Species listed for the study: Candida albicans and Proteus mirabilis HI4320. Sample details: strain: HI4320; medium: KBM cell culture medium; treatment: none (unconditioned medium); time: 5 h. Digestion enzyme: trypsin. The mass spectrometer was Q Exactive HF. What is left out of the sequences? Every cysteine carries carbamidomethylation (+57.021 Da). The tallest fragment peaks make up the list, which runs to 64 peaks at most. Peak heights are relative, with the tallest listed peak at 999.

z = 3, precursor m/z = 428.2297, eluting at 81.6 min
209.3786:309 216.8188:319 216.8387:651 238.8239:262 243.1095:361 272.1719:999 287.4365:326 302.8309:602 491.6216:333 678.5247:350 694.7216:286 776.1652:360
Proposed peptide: NQIADLIGADPR (toss-up, 60%)
Explained peaks:
y2	272.1719
b2	243.1095